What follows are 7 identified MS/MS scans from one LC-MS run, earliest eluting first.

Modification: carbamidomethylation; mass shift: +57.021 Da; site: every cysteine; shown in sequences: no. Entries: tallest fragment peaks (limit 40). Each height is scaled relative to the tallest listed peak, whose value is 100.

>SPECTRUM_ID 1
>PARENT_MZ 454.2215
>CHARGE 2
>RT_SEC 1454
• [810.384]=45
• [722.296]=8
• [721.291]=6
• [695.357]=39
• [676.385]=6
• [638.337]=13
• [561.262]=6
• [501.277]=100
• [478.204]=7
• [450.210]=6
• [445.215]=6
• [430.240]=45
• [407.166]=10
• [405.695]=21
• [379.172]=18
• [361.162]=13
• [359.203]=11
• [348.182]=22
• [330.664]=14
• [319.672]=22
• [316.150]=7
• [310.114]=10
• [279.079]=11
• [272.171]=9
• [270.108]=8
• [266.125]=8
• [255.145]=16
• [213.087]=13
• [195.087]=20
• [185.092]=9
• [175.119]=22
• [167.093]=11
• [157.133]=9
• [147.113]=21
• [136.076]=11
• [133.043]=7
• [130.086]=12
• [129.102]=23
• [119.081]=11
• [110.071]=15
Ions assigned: 175.119 [y1] | 272.171 [y2] | 359.203 [y3] | 430.240 [y4] | 501.277 [y5] | 638.337 [y6] | 319.672 [y6²⁺] | 695.357 [y7] | 348.182 [y7²⁺] | 810.384 [y8] | 405.695 [y8²⁺] | 213.087 [b2] | 270.108 [b3] | 407.166 [b4] | 478.204 [b5] | 255.145 [y2-NH3] | 185.092 [a2] | 379.172 [a4] | 450.210 [a5] | 445.215 [precursor-H2O²⁺] | 167.093 [int(GH-CO)] | 195.087 [int(GH)] | 266.125 [int(GHA)] | 310.114 [int(DGH)] | 110.071 [immonium H]
Interpretation: PDGHAASPR [almost certain]
Explained intensity: 76% | Neutral mass: 906.428 Da

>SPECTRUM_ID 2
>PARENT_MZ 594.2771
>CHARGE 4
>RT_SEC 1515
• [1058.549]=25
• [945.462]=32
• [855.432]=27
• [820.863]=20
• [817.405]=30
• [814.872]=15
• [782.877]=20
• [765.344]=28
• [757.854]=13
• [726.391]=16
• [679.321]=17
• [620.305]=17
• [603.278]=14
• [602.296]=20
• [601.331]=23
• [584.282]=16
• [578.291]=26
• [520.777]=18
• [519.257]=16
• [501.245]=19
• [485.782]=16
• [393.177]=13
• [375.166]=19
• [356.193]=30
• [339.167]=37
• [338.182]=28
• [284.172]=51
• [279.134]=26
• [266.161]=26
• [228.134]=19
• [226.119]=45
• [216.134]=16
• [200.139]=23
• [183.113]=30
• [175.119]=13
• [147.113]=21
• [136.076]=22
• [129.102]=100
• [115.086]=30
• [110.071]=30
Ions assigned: 147.113 [y1] | 284.172 [y2] | 726.391 [y6] | 855.432 [y7] | 520.777 [y9²⁺] | 578.291 [y10²⁺] | 679.321 [y12²⁺] | 765.344 [y14²⁺] | 228.134 [b2] | 356.193 [b3] | 519.257 [b4] | 620.305 [b5] | 129.102 [y1-H2O] | 266.161 [y2-H2O] | 820.863 [y15-NH3²⁺] | 338.182 [b3-H2O] | 339.167 [b3-NH3] | 501.245 [b4-H2O] | 602.296 [b5-H2O] | 603.278 [b5-NH3] | 200.139 [a2] | 226.119 [int(PQ)] | 375.166 [int(QYT-H2O)] | 393.177 [int(QYT)] | 110.071 [immonium H] | 136.076 [immonium Y]
Interpretation: QVQYTPQGDSDN[+0.9840]GKENQTVHK [almost certain]
Explained intensity: 70% | Neutral mass: 2373.079 Da

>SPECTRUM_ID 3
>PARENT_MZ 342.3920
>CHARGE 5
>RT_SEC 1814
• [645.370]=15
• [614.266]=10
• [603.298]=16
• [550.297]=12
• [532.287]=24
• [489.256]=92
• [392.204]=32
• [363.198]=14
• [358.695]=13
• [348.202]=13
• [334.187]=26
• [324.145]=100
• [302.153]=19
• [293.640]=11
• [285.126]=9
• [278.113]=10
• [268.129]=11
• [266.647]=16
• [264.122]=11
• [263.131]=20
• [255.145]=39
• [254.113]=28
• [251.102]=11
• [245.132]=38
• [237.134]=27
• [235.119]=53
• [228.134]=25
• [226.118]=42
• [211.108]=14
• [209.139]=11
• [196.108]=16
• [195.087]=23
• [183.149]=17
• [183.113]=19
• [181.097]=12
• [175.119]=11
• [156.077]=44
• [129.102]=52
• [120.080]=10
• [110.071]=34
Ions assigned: 156.077 [y1] | 255.145 [y2] | 392.204 [y3] | 489.256 [y4] | 245.132 [y4²⁺] | 603.298 [y5] | 302.153 [y5²⁺] | 358.695 [y6²⁺] | 237.134 [y2-H2O] | 293.640 [y5-NH3²⁺] | 334.187 [int(PHV)] | 348.202 [int(PIH)] | 550.297 [int(PIHTT)] | 110.071 [immonium H]
Interpretation: NSKPIHTTILNPHVH [highly likely]
Explained intensity: 41% | Neutral mass: 1706.924 Da

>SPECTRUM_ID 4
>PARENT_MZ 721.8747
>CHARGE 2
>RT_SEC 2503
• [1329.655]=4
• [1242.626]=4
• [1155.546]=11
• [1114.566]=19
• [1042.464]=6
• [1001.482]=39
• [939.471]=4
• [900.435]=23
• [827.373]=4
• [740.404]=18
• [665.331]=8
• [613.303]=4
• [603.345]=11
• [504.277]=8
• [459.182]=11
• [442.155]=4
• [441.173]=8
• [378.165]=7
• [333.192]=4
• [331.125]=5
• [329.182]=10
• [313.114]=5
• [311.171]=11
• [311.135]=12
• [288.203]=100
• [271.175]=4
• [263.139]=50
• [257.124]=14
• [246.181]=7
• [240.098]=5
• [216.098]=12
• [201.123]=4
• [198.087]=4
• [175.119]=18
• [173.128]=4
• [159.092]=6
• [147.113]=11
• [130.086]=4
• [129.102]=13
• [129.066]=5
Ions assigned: 175.119 [y1] | 288.203 [y2] | 504.277 [y4] | 603.345 [y5] | 740.404 [y6] | 900.435 [y7] | 1001.482 [y8] | 1114.566 [y9] | 1242.626 [y10] | 1329.655 [y11] | 665.331 [y11²⁺] | 201.123 [b2] | 329.182 [b3] | 939.471 [b8] | 1155.546 [b10] | 271.175 [y2-NH3] | 613.303 [y10-NH3²⁺] | 311.171 [b3-H2O] | 173.128 [a2] | 198.087 [int(SQ-H2O)] | 216.098 [int(SQ)]
Interpretation: ISQLTCHVTDIR [almost certain]
Explained intensity: 64% | Neutral mass: 1441.735 Da

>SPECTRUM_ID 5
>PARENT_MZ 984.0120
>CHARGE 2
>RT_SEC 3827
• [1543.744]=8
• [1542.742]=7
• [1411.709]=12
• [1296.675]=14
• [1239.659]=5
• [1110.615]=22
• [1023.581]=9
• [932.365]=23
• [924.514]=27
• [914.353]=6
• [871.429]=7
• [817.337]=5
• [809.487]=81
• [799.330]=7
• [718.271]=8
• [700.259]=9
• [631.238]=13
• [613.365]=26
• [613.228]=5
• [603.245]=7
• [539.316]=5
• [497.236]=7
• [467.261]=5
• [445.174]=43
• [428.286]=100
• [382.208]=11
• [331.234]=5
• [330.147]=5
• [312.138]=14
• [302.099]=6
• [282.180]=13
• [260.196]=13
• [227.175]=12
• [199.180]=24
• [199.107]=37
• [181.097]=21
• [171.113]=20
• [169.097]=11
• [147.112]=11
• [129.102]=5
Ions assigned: 147.112 [y1] | 260.196 [y2] | 331.234 [y3] | 428.286 [y4] | 613.365 [y6] | 809.487 [y8] | 924.514 [y9] | 1023.581 [y10] | 1110.615 [y11] | 1239.659 [y12] | 1296.675 [y13] | 1411.709 [y14] | 1542.742 [y15] | 227.175 [b2] | 129.102 [y1-H2O] | 539.316 [y5-NH3] | 199.180 [a2] | 169.097 [int(PA)] | 171.113 [int(PT-CO)] | 181.097 [int(PT-H2O)] | 199.107 [int(PT)] | 282.180 [int(PAL)] | 302.099 [int(N[+0.9840]GE)] | 312.138 [int(PTM-H2O)] | 330.147 [int(PTM)] | 382.208 [int(PVGQ)] | 445.174 [int(PTMN[+0.9840])] | 631.238 [int(PTMN[+0.9840]GE)] | 1543.744 [y15 13C]
Interpretation: ILPTMN[+0.9840]GESVDPVGQPALK [almost certain]
Explained intensity: 87% | Neutral mass: 1966.009 Da

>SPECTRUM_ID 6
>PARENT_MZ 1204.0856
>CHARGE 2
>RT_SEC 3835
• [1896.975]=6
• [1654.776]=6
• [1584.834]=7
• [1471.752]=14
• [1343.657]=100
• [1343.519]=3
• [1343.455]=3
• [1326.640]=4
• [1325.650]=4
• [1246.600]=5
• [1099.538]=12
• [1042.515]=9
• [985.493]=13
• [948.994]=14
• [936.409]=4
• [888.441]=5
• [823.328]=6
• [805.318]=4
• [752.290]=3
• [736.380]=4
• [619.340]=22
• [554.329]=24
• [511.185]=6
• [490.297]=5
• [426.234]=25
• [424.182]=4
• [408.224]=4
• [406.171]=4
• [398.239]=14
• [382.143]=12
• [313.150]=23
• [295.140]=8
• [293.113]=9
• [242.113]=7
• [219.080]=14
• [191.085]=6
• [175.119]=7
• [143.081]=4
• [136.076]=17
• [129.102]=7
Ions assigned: 175.119 [y1] | 490.297 [y4] | 619.340 [y5] | 888.441 [y8] | 985.493 [y9] | 1042.515 [y10] | 1099.538 [y11] | 1246.600 [y12] | 1343.657 [y13] | 1471.752 [y14] | 736.380 [y14²⁺] | 1584.834 [y15] | 1896.975 [y19] | 948.994 [y19²⁺] | 219.080 [b2] | 382.143 [b3] | 511.185 [b4] | 752.290 [b7] | 823.328 [b8] | 936.409 [b9] | 1325.650 [y13-H2O] | 1326.640 [y13-NH3] | 805.318 [b8-H2O] | 191.085 [a2] | 242.113 [int(PGS)] | 293.113 [int(YE)] | 313.150 [int(PGSA)] | 426.234 [int(PGSAL)] | 554.329 [int(PGSALK)] | 136.076 [immonium Y]
Interpretation: SMYEPGSALKPFGGPPGDELTTR [almost certain]
Explained intensity: 87% | Neutral mass: 2406.157 Da

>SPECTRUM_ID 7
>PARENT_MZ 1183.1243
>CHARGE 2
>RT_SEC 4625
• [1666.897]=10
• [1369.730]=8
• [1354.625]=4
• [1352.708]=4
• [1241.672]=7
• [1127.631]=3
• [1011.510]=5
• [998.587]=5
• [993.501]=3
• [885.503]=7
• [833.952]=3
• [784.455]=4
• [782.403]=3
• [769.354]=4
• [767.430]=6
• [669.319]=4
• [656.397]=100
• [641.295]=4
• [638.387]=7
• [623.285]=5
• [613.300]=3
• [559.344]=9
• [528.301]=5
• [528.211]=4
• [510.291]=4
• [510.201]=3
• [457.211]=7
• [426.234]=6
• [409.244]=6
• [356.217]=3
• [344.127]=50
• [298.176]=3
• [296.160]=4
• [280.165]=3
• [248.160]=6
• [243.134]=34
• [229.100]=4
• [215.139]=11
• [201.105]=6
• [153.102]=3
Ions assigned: 248.160 [y2] | 559.344 [y5] | 656.397 [y6] | 784.455 [y7] | 885.503 [y8] | 998.587 [y9] | 1127.631 [y10] | 1241.672 [y11] | 1369.730 [y12] | 1666.897 [y15] | 833.952 [y15²⁺] | 243.134 [b2] | 356.217 [b3] | 638.387 [y6-H2O] | 767.430 [y7-NH3] | 1352.708 [y12-NH3] | 215.139 [a2] | 201.105 [int(PM-CO)] | 229.100 [int(PM)] | 280.165 [int(PSI-H2O)] | 296.160 [int(PPT)] | 298.176 [int(PSI)] | 344.127 [int(PMD)] | 409.244 [int(PPTI)] | 426.234 [int(PSIQ)] | 457.211 [int(IPMD)] | 510.291 [int(PPTIT)] | 528.211 [int(PMDPS)] | 641.295 [int(PMDPSI)] | 669.319 [int(PSIQNE)]
Interpretation: IEIPMDPSIQNELTQPPTITK [almost certain]
Explained intensity: 90% | Neutral mass: 2364.234 Da

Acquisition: The sample was taken from Homo sapiens. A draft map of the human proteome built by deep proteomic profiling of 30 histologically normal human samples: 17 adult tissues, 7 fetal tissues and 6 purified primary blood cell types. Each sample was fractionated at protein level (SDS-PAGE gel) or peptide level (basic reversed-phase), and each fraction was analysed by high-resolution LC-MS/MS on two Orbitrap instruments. Conditions of this sample: clinical group: histologically normal; time: adult; material: frontal cortex; extract: basic reversed-phase peptide fractionation; method: basic reversed-phase fractionation, LTQ Orbitrap Elite; fraction: 13. Note that fragmentation was by HCD.